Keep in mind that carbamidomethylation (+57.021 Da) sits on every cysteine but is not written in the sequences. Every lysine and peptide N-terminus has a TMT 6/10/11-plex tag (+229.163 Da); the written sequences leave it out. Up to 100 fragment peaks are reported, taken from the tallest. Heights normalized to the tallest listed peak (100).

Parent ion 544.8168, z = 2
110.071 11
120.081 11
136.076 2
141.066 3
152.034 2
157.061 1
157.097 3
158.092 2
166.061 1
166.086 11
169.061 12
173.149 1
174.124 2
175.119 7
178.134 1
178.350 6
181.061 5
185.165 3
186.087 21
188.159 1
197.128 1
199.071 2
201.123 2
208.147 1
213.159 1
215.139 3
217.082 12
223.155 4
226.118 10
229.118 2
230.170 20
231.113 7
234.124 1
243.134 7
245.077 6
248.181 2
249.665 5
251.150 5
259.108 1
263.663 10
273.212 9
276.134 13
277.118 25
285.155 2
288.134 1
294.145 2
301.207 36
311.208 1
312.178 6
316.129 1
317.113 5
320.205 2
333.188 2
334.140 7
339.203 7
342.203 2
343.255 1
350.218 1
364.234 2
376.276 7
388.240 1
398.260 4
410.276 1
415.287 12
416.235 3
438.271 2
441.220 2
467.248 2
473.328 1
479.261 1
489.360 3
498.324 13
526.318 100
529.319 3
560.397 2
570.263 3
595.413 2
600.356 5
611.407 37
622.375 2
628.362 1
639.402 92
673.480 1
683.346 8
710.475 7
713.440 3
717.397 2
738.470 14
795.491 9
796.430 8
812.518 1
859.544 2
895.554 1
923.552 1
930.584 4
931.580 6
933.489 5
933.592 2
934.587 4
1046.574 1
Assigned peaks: 166.086 -> y1; 294.145 -> y2; 301.207 -> b1; 398.260 -> b2; 526.318 -> b3; 639.402 -> b4; 738.470 -> b5; 795.491 -> b6; 923.552 -> b7; 276.134 -> y2-H2O; 277.118 -> y2-NH3; 334.140 -> y3-NH3; 622.375 -> b4-NH3; 273.212 -> a1; 498.324 -> a3; 611.407 -> a4; 710.475 -> a5; 895.554 -> a7; 157.097 -> internal VG; 158.092 -> internal GQ-CO; 185.165 -> internal LV-CO; 186.087 -> internal GQ; 213.159 -> internal LV; 226.118 -> internal PQ; 285.155 -> internal VGQ; 339.203 -> internal PQL; 438.271 -> internal PQLV; 120.081 -> imm(F); 230.170 -> whole tag
Match: APQLVGQF
Posterior probability: 0.99
Modifications: only the fixed ones
Monoisotopic mass: 1087.6229 Da
Intensity explained: 65%
Bonds covered: 7 of 7
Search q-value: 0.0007
Termini: one end was not made by the enzyme
Order taken from the database: none

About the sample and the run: The study's record names Homo sapiens and Mus musculus. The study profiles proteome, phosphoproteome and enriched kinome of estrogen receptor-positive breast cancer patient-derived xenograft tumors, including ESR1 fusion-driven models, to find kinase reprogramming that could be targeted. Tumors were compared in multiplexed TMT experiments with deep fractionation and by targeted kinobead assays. Experimental condition: material: patient-derived xenograft tumor; clinical group: ER-positive breast cancer; fraction: 04. For digestion, trypsin was used. The instrument was LTQ Orbitrap, and the fragmentation method was HCD.